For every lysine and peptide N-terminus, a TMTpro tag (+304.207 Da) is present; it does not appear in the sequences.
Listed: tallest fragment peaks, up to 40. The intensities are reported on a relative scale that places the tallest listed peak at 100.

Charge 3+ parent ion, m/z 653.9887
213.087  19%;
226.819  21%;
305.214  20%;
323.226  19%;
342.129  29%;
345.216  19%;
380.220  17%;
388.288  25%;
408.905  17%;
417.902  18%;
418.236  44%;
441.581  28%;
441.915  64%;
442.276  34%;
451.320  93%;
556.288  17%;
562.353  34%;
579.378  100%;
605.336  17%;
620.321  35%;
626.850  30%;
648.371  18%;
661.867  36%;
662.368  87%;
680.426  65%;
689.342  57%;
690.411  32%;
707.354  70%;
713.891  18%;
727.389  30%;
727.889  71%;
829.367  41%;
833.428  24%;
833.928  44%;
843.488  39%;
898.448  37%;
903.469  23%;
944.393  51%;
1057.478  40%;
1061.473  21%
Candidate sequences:
1. DAESPVLDSSETYSR [90%]
Monoisotopic mass: 1958.9394 Da
Matched intensity: 22%
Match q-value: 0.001
Protein match: Outer membrane receptor for transport of vitamin B12, E colicins, and bacteriophage BF23 (btuB, Q6MHH3)
Protein's organism: Bdellovibrio bacteriovorus
Observed mass: 1958.944 Da
Order not fixed by the main ion series: D1-E3, P5-V6, S9-R15
Fragment assignments: {"cleaved tag": 305.214, "b3+": 620.321, "b4-H2O+": 689.342, "b4+": 707.354, "y7+": 829.367, "b6+": 903.469, "y8+": 944.393, "y9+": 1057.478}

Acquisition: Biological source: Bdellovibrio bacteriovorus HD100. Proteins were digested with trypsin. The instrument in this experiment was Orbitrap Fusion Lumos.